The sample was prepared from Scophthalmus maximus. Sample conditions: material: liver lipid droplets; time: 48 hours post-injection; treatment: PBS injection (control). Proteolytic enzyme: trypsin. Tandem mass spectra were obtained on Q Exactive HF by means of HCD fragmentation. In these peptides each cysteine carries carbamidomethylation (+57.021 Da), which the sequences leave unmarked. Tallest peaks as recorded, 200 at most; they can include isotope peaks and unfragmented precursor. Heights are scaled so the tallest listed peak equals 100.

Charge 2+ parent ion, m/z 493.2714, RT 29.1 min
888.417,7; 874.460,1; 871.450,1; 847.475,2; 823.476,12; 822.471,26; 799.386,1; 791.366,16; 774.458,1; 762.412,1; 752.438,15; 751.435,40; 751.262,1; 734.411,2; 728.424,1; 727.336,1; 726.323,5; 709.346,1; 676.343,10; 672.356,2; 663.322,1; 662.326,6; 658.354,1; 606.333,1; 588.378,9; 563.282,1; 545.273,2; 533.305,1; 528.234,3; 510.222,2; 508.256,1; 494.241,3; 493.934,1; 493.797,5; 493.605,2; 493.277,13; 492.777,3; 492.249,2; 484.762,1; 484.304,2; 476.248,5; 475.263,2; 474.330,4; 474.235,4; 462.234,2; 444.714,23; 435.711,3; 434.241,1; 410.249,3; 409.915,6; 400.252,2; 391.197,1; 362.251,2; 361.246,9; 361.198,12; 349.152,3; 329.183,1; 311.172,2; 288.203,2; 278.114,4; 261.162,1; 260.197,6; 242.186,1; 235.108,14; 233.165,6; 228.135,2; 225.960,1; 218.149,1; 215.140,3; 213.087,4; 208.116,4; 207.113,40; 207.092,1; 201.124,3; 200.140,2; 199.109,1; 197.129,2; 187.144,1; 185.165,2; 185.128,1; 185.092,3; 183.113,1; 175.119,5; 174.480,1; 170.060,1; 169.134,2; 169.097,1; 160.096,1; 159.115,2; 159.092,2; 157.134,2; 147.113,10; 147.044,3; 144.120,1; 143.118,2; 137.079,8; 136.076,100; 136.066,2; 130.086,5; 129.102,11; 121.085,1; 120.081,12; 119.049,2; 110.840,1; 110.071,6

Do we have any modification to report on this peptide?
No modifications to list.

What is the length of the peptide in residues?
8 residues in total.

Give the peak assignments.
y1	147.11
y2	260.20
y3	361.25
y4	474.33
y5	588.38
y6	751.44
y7	822.47
b2	235.11
y1-H2O	129.10
y1-NH3	130.09
y2-H2O	242.19
y6-NH3	734.41
a2	207.11
prec-NH3 2+	484.76
int. IT-CO	187.14
int. IT-H2O	197.13
int. NI-CO	200.14
int. IT	215.14
int. NI	228.14
int. YN	278.11
int. NIT-H2O	311.17
int. NIT	329.18
int. AYN	349.15
int. YNI	391.20
int. AYNI	462.23
int. YNIT	492.25
Imm-Y	136.08
Imm-Y iso1	137.08
a2 iso1	208.12
y3 iso1	362.25
y6 iso1	752.44
y7 iso1	823.48

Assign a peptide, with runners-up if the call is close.
YAYNITLK, 99%

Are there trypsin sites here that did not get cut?
None were missed.